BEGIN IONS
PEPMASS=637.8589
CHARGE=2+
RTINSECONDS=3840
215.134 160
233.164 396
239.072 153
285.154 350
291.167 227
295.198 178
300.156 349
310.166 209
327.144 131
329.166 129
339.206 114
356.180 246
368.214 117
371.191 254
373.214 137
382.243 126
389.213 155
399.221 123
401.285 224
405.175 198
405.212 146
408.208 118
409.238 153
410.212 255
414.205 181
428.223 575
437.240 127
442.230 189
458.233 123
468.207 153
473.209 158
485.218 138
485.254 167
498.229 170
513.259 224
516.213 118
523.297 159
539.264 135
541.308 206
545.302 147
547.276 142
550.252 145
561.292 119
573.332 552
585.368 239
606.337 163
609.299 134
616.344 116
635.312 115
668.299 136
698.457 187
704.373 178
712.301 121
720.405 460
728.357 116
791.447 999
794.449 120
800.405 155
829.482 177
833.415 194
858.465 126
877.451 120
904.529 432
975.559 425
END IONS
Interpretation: GELALAFGDLLR
Conf.: moderate
Lower-ranked matches: GEIALAFGDLLR, very low
Leucine and isoleucine cannot be told apart here.
Peak identities (top candidate):
* 300.156 = b3+
* 371.191 = b4+
* 399.221 = int GDLL
* 401.285 = y3+
* 573.332 = y5+
* 720.405 = y6+
* 791.447 = y7+
* 904.529 = y8+
* 975.559 = y9+

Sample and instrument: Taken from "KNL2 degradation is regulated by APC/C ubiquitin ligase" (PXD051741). The analysed material came from Arabidopsis thaliana. Sample conditions: extract: IgG bead affinity purification, in-gel tryptic digest. The proteins were cleaved with trypsin. Source instrument: maXis.